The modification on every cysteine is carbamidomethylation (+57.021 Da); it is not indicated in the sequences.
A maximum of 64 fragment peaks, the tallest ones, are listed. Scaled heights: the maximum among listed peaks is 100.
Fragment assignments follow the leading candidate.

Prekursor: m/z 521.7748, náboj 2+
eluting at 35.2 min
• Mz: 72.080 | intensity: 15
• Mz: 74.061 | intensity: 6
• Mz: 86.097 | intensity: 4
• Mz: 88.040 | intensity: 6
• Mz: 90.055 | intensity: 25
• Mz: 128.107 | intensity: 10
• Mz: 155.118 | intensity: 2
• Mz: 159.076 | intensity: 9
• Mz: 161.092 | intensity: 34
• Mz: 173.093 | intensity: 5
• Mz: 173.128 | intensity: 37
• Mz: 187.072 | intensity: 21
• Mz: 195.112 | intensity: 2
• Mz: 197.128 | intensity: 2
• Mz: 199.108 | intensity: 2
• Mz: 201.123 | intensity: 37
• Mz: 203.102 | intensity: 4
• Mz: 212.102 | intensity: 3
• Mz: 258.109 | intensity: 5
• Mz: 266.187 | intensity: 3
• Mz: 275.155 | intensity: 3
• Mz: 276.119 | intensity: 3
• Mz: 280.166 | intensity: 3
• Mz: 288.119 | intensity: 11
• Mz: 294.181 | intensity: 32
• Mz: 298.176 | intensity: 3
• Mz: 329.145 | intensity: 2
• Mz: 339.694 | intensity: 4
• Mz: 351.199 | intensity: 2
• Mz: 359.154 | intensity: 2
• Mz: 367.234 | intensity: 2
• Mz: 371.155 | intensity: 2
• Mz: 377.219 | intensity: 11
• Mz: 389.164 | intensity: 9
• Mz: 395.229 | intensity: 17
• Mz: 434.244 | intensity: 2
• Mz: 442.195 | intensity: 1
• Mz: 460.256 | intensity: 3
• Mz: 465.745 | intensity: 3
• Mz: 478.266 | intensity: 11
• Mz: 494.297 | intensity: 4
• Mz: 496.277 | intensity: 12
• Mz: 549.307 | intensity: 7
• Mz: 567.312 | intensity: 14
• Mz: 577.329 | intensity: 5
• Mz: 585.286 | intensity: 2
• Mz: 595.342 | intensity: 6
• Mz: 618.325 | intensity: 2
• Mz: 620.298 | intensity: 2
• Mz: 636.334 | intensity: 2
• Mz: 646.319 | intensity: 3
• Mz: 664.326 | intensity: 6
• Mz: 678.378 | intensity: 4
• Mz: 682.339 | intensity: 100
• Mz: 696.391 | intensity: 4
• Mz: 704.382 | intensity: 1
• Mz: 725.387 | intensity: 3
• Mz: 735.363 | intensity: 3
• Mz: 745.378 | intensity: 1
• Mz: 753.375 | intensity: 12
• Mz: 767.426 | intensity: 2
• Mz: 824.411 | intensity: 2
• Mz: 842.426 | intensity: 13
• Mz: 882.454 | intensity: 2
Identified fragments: 90.055: y1, 161.092: y2, 276.119: y3, 745.378: y8, 842.426: y9, 201.123: b2, 298.176: b3, 395.229: b4, 494.297: b5, 595.342: b6, 696.391: b7, 767.426: b8, 882.454: b9, 258.109: y3-18, 329.145: y4-18, 824.411: y9-18, 280.166: b3-18, 377.219: b4-18, 577.329: b6-18, 678.378: b7-18, 173.128: a2, 367.234: a4, 159.076: int. AD-28, 173.093: int. TA, 187.072: int. AD, 195.112: int. PP, 197.128: int. PV, 199.108: int. TP, 203.102: int. TT, 288.119: int. TAD, 294.181: int. PPV, 359.154: int. TADA, 389.164: int. TTAD, 496.277: int. PPVTT, 567.312: int. PPVTTA, 585.286: int. PVTTAD, 72.080: immonium V, 74.061: immonium T, 88.040: immonium D
Assignment: VTPPVTTADAA
Confidence in the match: 99%
Alternatives: none
Mods: none; Calculated monoisotopic mass: 1041.5342 Da; Matched intensity: 66%; Backbone bonds with an ion: 9 of 10; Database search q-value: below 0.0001; Source protein: Acyl-CoA desaturase (SMACR_01733, A0A8S9A0Z2); Residues: 467-477; Precursor neutral mass: 1041.535 Da

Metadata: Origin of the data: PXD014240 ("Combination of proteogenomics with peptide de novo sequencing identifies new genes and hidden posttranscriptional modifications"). Source species: Sordaria macrospora. The sample: strain: R19027 (wild type); genotype: wild type; genome: PRJNA391581; material: mycelium; time: 7 days; medium: BMM liquid medium; method: trypsin digestion, pH 8. The sample was digested using trypsin.